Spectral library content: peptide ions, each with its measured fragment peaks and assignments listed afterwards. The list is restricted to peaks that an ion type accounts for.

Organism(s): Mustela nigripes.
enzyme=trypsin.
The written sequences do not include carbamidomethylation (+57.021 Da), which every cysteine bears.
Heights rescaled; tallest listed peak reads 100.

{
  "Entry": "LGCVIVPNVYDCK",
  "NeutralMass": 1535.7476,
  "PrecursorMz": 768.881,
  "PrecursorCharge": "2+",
  "peaks": {"171.113": [6, "b_2"], "185.165": [9, "int. VI-CO"], "212.104": [10, "int. PN"], "213.160": [8, "int. VI"], "218.059": [8, "int. GC"], "232.112": [12, "int. CV-CO"], "260.105": [11, "int. CV"], "303.149": [7, "a_3"], "307.144": [17, "y_2"], "311.171": [14, "int. VPN"], "317.128": [15, "int. GCV"], "331.143": [45, "b_3"], "402.218": [8, "a_4"], "410.241": [4, "int. VPNV"], "422.169": [11, "y_3"], "430.210": [25, "b_4"], "474.235": [5, "int. PNVY"], "515.300": [5, "a_5"], "543.295": [8, "b_5"], "585.231": [19, "y_4"], "589.259": [17, "int. PNVYD"], "684.302": [6, "y_5"], "798.349": [4, "y_6"], "877.392": [5, "y_7-H2O"], "895.396": [100, "y_7"], "994.465": [34, "y_8"], "1107.553": [22, "y_9"], "1206.614": [8, "y_10"]}
}
Certainty: almost certain, 99%

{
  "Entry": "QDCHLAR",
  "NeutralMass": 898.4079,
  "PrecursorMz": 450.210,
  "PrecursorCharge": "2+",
  "peaks": {"175.119": [91, "y_1"], "226.083": [15, "b_2-H2O"], "240.137": [7, "y_4-NH3^2"], "244.094": [6, "b_2"], "246.155": [57, "y_2"], "248.654": [29, "y_4^2"], "298.098": [9, "int. CH"], "328.669": [25, "y_5^2"], "359.240": [70, "y_3"], "386.113": [10, "b_3-H2O"], "441.206": [100, "precursor-H2O^2"], "441.699": [94, "precursor-NH3^2"], "496.298": [49, "y_4"], "523.178": [11, "b_4-H2O"], "524.155": [22, "b_4-NH3"], "637.238": [9, "b_5-NH3"], "639.302": [8, "y_5-NH3"], "656.329": [40, "y_5"], "771.363": [24, "y_6"]}
}
Certainty: almost certain, 99%

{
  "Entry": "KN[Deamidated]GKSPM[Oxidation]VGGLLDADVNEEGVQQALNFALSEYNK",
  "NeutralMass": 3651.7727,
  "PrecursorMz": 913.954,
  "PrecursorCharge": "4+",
  "peaks": {"173.128": [84, "int. LS-CO"], "201.123": [51, "int. LS"], "228.134": [33, "int. VQ"], "244.092": [27, "int. NE"], "257.123": [34, "int. QQ"], "261.155": [39, "y_2"], "343.158": [21, "int. VNE"], "424.219": [50, "y_3"], "543.781": [23, "b_11^2"], "553.258": [26, "y_4"], "640.289": [100, "y_5"], "657.837": [24, "b_13^2"], "750.871": [93, "b_15^2"], "753.374": [77, "y_6"], "800.405": [58, "b_16^2"], "824.415": [98, "y_7"], "857.433": [40, "b_17^2"], "859.437": [26, "b_8"], "921.948": [26, "b_18^2"], "922.452": [37, "b_18^2+i"], "971.479": [67, "y_8"], "986.460": [30, "b_19^2"], "1006.480": [26, "b_20-NH3^2"], "1014.981": [63, "b_20^2"], "1064.526": [48, "b_21^2"], "1068.505": [25, "y_9-NH3"], "1085.521": [85, "y_9"], "1128.548": [32, "b_22^2"], "1198.604": [66, "y_10"], "1269.651": [56, "y_11"], "1397.694": [27, "y_12"], "1525.749": [23, "y_13"]}
}
Certainty: highly likely, 90%

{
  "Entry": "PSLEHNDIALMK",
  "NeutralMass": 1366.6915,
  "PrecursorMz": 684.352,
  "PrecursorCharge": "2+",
  "peaks": {"173.128": [11, "int. SL-CO"], "185.093": [47, "b_2"], "201.125": [10, "int. SL"], "260.142": [12, "y_2-H2O"], "267.111": [8, "int. EH"], "278.153": [84, "y_2"], "280.166": [22, "b_3-H2O"], "298.176": [12, "b_3"], "367.136": [12, "int. HND"], "391.239": [24, "y_3"], "397.177": [54, "b_7^2"], "399.224": [8, "a_4"], "414.196": [10, "int. NDIA"], "427.218": [18, "b_4"], "453.720": [24, "b_8^2"], "462.274": [22, "y_4"], "471.246": [27, "y_8^2"], "480.226": [17, "b_9-H2O^2"], "489.238": [34, "b_9^2"], "535.770": [8, "y_9^2"], "564.278": [20, "b_5"], "575.362": [16, "y_5"], "592.316": [15, "y_10^2"], "635.826": [27, "y_11^2"], "678.319": [12, "b_6"], "690.388": [15, "y_6"], "775.344": [12, "b_7-H2O"], "793.357": [71, "b_7"], "804.430": [36, "y_7"], "878.443": [11, "a_8"], "888.430": [10, "b_8-H2O"], "889.412": [9, "b_8-NH3"], "906.437": [37, "b_8"], "941.486": [56, "y_8"], "949.478": [7, "a_9"], "959.465": [13, "b_9-H2O"], "960.449": [16, "b_9-NH3"], "977.470": [100, "b_9"], "1070.527": [30, "y_9"], "1073.532": [8, "b_10-NH3"], "1090.552": [48, "b_10"], "1183.622": [11, "y_10"], "1221.591": [8, "b_11"], "1270.637": [13, "y_11"]}
}
Certainty: almost certain, 99%